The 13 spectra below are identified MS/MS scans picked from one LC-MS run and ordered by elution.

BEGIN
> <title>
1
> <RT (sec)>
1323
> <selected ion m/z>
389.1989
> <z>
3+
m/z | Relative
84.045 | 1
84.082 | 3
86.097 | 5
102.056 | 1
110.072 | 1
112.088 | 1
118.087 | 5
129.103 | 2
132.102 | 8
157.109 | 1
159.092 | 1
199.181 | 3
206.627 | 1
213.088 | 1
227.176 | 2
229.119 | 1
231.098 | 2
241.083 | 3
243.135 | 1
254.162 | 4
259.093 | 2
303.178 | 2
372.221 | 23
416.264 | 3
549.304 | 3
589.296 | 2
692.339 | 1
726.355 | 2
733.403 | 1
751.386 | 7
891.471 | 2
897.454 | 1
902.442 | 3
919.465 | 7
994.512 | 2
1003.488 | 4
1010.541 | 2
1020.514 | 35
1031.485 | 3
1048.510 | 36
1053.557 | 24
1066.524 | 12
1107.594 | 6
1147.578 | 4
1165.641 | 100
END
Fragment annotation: y_1 +V = 118.087, y_5 = 589.296, y_6 +H = 726.355, b_2 +RP = 254.162, b_5 +WHR = 733.403, b_7 +EG = 919.465, b_8 +E = 1048.510, y_2-H2O = 229.119, b_7-NH3 = 902.442, b_8-NH3 = 1031.485, a_7 = 891.471, a_8 = 1020.514, Imm-E-H2O = 84.045, Imm-E = 102.056, Imm-H = 110.072, Imm-R-NH3 = 112.088, Imm-W = 159.092
Proposed peptide: RPWHREGEV
Estimated probability: 99%
Formula: C51H76N18O14 | Taxon: Homo sapiens

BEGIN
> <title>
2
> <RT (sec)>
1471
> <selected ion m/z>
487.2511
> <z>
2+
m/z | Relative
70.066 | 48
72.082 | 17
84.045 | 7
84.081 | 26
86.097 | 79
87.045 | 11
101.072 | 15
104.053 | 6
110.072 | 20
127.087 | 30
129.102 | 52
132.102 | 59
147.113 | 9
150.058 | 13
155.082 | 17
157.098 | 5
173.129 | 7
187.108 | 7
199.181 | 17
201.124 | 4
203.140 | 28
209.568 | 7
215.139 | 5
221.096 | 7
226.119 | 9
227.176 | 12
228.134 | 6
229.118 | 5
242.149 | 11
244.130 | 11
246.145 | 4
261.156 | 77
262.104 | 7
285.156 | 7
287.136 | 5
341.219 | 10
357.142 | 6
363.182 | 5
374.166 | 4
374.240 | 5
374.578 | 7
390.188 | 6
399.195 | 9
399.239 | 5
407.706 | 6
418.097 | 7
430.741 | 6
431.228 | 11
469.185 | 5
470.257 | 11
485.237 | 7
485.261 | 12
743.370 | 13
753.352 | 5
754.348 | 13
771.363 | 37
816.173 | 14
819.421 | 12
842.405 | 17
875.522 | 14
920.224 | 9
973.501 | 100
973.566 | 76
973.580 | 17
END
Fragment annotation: y_1 +L = 132.102, y_2 +A = 203.140, y_8 = 819.421, b_2 +GP = 155.082, b_4 +SD = 357.142, b_5 +K = 485.237, b_8 +SQA = 771.363, b_9 +A = 842.405, b_8-H2O = 753.352, a_2 = 127.087, a_8 = 743.370, p = 973.501, internal SQA = 287.136, Imm-P = 70.066, Imm-Q-NH3 = 84.045, Imm-K-NH3 = 84.081, Imm-L/I = 86.097, Imm-Q = 101.072
Proposed peptide: GPSDKSQAAL
Estimated probability: 99%
Formula: C40H68N12O16 | Taxon: Homo sapiens

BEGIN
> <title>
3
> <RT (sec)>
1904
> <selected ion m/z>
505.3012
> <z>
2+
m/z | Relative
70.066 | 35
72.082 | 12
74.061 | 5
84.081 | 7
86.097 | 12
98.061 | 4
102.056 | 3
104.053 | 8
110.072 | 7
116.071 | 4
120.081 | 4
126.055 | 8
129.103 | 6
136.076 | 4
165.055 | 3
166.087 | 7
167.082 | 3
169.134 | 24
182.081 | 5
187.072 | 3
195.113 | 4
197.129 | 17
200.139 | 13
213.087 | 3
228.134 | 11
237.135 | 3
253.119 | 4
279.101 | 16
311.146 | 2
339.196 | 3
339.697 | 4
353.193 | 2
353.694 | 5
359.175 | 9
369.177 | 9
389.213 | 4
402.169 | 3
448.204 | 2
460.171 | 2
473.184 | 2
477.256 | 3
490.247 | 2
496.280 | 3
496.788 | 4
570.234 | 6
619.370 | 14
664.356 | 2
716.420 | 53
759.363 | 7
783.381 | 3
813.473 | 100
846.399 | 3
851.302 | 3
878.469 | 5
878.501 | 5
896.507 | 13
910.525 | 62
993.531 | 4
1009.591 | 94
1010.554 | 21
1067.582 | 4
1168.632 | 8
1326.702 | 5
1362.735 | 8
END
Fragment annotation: y_5 = 619.370, y_6 +P = 716.420, y_7 +P = 813.473, y_8 +P = 910.525, b_2 +VP = 197.129, b_8 = 878.501, a_2 = 169.134, p-NH3²⁺ = 496.788, p = 1009.591, internal PP = 195.113, Imm-P = 70.066, Imm-V = 72.082, Imm-L/I = 86.097, Imm-H = 110.072
Proposed peptide: VPPPPHRPL
Estimated probability: 99%
Formula: C48H76N14O10 | Taxon: Homo sapiens

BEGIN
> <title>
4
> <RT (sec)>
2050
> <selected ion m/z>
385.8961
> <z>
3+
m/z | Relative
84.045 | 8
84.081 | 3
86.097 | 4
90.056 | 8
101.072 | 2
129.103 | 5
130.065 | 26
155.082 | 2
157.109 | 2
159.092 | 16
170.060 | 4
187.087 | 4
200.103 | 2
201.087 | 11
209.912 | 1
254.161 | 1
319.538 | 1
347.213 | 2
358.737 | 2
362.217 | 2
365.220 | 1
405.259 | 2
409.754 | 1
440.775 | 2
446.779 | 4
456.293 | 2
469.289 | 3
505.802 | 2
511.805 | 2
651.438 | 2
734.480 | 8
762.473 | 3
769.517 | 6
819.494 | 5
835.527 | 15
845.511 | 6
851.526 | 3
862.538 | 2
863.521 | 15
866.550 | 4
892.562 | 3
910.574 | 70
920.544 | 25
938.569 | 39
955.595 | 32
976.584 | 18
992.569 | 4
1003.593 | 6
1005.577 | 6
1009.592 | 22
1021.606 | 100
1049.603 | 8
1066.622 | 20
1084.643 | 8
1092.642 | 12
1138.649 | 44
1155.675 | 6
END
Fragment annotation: y_1 +A = 90.056, b_2 +RP = 254.161, b_5 +RIK = 651.438, b_7 +TW = 938.569, b_8 +Q = 1066.622, y_2-H2O = 200.103, y_2-NH3 = 201.087, b_6-H2O = 734.480, b_7-H2O = 920.544, b_8-NH3 = 1049.603, a_7 = 910.574, p = 1155.675, Imm-Q-NH3 = 84.045, Imm-K-NH3 = 84.081, Imm-L/I = 86.097, Imm-Q = 101.072, Imm-W = 159.092
Proposed peptide: RPRIKTWQA
Estimated probability: 99%
Formula: C52H86N18O12 | Taxon: Homo sapiens

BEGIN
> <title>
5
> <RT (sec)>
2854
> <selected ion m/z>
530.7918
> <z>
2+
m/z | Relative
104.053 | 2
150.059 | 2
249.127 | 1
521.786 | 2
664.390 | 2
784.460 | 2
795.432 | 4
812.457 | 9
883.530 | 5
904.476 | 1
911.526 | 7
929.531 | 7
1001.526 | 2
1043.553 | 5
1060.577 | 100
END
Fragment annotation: y_1 +M = 150.059, y_2 +V = 249.127, y_8 = 904.476, b_7 = 812.457, b_8 +V = 911.526, b_6-NH3 = 664.390, b_7-NH3 = 795.432, a_7 = 784.460, a_8 = 883.530, p-H2O²⁺ = 521.786, p = 1060.577, Imm-M = 104.053
Proposed peptide: RPRATVMVM
Estimated probability: 90%
Formula: C44H81N15O11S2 | Taxon: Homo sapiens

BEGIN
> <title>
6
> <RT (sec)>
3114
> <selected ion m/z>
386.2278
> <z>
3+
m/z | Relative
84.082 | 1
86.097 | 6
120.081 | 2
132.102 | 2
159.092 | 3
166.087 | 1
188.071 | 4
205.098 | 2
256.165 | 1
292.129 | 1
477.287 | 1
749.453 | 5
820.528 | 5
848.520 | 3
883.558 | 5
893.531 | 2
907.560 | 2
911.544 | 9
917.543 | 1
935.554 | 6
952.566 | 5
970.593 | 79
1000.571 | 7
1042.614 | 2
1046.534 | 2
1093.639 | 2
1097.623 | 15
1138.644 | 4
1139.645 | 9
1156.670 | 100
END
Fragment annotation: y_1 +W = 205.098, y_2 +S = 292.129, y_8 = 1000.571, b_8 = 952.566, b_6-NH3 = 749.453, b_7-NH3 = 848.520, b_8-NH3 = 935.554, p = 1156.670, Imm-L/I = 86.097, Imm-W = 159.092
Proposed peptide: RPRSLRVSW
Estimated probability: 90%
Formula: C51H85N19O12 | Taxon: Homo sapiens

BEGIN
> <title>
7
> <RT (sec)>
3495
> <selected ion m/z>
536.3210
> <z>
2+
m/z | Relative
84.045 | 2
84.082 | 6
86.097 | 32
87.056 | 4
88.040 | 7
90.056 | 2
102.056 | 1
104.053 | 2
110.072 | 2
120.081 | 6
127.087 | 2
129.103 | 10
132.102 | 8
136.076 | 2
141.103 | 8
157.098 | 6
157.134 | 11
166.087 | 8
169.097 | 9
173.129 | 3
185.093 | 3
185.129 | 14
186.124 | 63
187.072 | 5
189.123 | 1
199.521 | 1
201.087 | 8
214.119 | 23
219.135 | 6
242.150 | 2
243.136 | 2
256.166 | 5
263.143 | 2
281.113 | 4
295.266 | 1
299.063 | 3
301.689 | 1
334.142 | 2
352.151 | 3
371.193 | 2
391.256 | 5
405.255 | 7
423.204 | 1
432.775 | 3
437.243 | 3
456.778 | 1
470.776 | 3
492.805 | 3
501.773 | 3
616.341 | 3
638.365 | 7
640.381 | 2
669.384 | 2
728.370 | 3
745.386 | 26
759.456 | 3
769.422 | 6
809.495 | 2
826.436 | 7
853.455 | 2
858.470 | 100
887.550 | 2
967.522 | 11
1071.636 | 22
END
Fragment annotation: y_1 +L = 132.102, y_2 +M = 263.143, y_6 = 759.456, y_7 +K = 887.550, y_8²⁺ +P = 492.805, b_2 +SP = 185.093, b_7 = 809.495, b_7²⁺ = 405.255, b_8²⁺ +M = 470.776, a_2 = 157.098, p = 1071.636, Imm-Q-NH3 = 84.045, Imm-K-NH3 = 84.082, Imm-L/I = 86.097, Imm-M = 104.053
Proposed peptide: SPKLRQVML
Estimated probability: 90%
Formula: C47H86N14O12S | Taxon: Homo sapiens

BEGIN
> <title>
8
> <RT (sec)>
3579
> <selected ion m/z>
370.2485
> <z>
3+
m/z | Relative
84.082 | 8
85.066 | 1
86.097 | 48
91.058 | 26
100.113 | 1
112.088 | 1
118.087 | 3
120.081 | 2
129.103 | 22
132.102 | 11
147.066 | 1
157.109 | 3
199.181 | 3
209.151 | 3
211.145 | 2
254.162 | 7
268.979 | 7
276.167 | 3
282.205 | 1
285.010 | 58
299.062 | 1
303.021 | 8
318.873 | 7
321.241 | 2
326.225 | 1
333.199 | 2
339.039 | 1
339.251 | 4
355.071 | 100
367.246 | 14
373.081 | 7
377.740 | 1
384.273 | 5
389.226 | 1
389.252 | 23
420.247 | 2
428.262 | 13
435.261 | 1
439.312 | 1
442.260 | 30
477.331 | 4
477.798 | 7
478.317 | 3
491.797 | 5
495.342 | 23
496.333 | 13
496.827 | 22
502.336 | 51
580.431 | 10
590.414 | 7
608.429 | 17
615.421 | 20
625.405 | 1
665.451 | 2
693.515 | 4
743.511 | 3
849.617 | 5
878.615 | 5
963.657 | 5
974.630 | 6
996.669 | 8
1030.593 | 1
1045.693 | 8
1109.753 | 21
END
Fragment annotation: y_1 +V = 118.087, b_2 +RP = 254.162, b_4 +KL = 495.342, b_5²⁺ +R = 326.225, b_7²⁺ +IL = 439.312, b_8²⁺ +N = 496.333, b_4-H2O = 477.331, b_4-NH3 = 478.317, b_8-NH3 = 974.630, Imm-K-NH3 = 84.082, Imm-L/I = 86.097, Imm-R-NH3 = 112.088
Proposed peptide: RPKLRILNV
Estimated probability: 99%
Formula: C50H93N17O11 | Taxon: Homo sapiens
Probable co-eluting peptide: RPIKILTRL, 3+, precursor 370.59. Ions: y_1 = 132.102, b_3 = 367.246, y_3 = 389.252, y_4 = 502.336, b_5 = 608.429, y_5 = 615.421

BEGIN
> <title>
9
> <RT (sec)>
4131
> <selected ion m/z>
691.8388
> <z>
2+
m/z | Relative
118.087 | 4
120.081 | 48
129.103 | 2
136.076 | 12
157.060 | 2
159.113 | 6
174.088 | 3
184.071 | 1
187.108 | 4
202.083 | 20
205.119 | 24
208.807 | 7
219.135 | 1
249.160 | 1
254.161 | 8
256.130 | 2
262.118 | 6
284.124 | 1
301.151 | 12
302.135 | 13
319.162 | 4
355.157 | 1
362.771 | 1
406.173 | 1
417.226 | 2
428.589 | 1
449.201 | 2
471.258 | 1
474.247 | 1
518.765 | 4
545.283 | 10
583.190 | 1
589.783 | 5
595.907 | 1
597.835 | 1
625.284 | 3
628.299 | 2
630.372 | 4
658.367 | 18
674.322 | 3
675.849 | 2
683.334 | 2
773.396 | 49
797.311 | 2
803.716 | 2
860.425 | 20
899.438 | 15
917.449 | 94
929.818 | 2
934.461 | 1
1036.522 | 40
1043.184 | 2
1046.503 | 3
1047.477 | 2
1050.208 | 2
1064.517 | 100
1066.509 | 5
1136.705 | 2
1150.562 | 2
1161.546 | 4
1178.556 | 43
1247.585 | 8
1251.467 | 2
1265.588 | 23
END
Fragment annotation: y_1 +V = 118.087, y_2 +S = 205.119, y_3 +N = 319.162, b_2 +RP = 254.161, b_3 +Y = 417.226, b_4 +G = 474.247, b_5 +A = 545.283, b_6 +L = 658.367, b_7 +D = 773.396, b_8 +S = 860.425, b_9 +G = 917.449, b_10 +F = 1064.517, b_11 +N = 1178.556, b_11²⁺ = 589.783, b_12 +S = 1265.588, y_2-H2O = 187.108, y_3-H2O = 301.151, y_3-NH3 = 302.135, y_4-NH3 = 449.201, b_9-H2O = 899.438, b_10-H2O = 1046.503, b_11-NH3 = 1161.546, b_12-H2O = 1247.585, a_6 = 630.372, a_10 = 1036.522, a_11 = 1150.562, p-NH3²⁺ = 683.334, internal NS-CO = 174.088, internal NS-H2O = 184.071, internal NS = 202.083, internal FN = 262.118, internal SGFN = 406.173, Imm-F = 120.081, Imm-Y = 136.076
Proposed peptide: RPYGALDSGFNSV
Estimated probability: 99%
Formula: C61H91N17O20 | Taxon: Homo sapiens

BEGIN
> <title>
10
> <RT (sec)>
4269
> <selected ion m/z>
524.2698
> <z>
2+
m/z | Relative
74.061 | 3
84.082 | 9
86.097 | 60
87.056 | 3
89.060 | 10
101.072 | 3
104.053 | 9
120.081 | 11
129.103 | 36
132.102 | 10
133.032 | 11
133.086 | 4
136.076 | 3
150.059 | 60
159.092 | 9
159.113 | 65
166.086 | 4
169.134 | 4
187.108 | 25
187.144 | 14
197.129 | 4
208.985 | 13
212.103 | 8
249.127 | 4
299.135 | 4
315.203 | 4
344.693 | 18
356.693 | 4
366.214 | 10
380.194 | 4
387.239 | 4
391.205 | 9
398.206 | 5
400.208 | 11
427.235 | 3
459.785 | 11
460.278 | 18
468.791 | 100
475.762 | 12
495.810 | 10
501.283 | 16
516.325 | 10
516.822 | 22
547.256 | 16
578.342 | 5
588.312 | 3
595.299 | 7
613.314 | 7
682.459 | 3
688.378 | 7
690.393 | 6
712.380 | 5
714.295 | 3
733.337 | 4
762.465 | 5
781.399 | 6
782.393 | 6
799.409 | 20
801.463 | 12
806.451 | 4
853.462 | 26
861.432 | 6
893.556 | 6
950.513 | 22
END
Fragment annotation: y_1 +M = 150.059, y_2 +V = 249.127, y_5 +PNS = 547.256, y_6 +W = 733.337, y_7 +K = 861.432, b_2 +SV = 187.108, b_3 +K = 315.203, b_4 +W = 501.283, b_6 +PN = 712.380, b_6²⁺ = 356.693, b_7 +S = 799.409, b_7²⁺ = 400.208, b_7-H2O = 781.399, b_7-H2O²⁺ = 391.205, a_2 = 159.113, internal PNS = 299.135, internal PNSV = 398.206, Imm-K-NH3 = 84.082, Imm-N = 87.056, Imm-M = 104.053, Imm-W = 159.092
Proposed peptide: SVKWPNSVM
Estimated probability: 99%
Formula: C47H74N12O13S | Taxon: Homo sapiens

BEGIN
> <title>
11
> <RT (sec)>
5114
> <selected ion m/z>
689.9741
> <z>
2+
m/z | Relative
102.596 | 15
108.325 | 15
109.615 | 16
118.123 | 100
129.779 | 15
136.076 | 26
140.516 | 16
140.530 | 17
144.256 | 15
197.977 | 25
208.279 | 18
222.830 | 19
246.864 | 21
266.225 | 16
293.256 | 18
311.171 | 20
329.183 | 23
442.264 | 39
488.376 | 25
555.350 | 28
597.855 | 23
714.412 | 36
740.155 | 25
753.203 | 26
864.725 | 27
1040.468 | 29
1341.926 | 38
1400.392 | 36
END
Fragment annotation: b_3 +NLT = 329.183, b_4 +L = 442.264, b_5 +L = 555.350, b_3-H2O = 311.171
Proposed peptide: NLTLLLLLLQIL-(amid)
Estimated probability: 90%
Formula: C67H123N15O15 | Taxon: Homo sapiens

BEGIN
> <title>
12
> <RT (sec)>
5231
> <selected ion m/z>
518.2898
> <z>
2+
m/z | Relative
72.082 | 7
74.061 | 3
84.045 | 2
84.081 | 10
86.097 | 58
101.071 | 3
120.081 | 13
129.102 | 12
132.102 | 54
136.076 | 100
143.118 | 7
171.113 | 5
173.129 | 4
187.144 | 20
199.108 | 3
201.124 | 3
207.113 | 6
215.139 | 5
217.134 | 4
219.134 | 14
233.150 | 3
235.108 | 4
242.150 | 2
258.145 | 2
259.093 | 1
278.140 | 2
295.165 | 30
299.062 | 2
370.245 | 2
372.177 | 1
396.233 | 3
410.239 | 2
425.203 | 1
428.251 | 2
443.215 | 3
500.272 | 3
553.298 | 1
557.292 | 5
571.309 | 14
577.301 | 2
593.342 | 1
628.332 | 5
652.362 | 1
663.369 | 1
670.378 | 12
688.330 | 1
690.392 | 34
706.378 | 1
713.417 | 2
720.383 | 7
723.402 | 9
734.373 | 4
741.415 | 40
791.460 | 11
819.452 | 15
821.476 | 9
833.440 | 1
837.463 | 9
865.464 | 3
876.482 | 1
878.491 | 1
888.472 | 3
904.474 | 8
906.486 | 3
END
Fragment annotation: y_1 +L = 132.102, y_2 +Y = 295.165, y_7 = 865.464, b_2 +GL = 171.113, b_4 +KE = 428.251, b_5 +E = 557.292, b_6 +L = 670.378, b_7 +A = 741.415, b_8 +Y = 904.474, b_4-H2O = 410.239, b_6-H2O = 652.362, b_7-H2O = 723.402, a_2 = 143.118, a_7 = 713.417, a_8 = 876.482, internal AY-CO = 207.113, internal AY = 235.108, internal KE = 258.145, internal EE = 259.093, internal EEL = 372.177, internal EELA = 443.215, internal LKEE = 500.272, Imm-E-H2O = 84.045, Imm-K-NH3 = 84.081, Imm-L/I = 86.097, Imm-Y = 136.076
Proposed peptide: GLKEELAYL
Estimated probability: 99%
Formula: C48H78N10O15

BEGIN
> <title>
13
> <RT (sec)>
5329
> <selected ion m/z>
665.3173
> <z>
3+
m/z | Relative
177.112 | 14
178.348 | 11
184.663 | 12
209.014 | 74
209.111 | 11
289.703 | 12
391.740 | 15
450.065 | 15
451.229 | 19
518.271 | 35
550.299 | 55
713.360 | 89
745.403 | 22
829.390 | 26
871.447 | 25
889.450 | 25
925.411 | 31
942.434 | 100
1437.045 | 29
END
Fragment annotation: y_3 +REF = 451.229, y_4 +V = 550.299, y_5 +Y = 713.360, y_7 +ND = 942.434, b_4 = 518.271, b_6 +LN = 745.403, b_8 +GS = 889.450, y_7-NH3 = 925.411, b_8-H2O = 871.447
Proposed peptide: RDVFLNGSYNDYVREF
Estimated probability: 90%
Formula: C90H128N24O28 | Taxon: Homo sapiens

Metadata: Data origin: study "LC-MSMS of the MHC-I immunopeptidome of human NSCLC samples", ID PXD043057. Sample origin: Homo sapiens. The sample: material: lung tumor tissue; clinical group: non-small cell lung carcinoma; extract: MHC class I immunoprecipitation (W6/32), eluted peptides. The workflow contained no protease digestion step. MS used: orbitrap.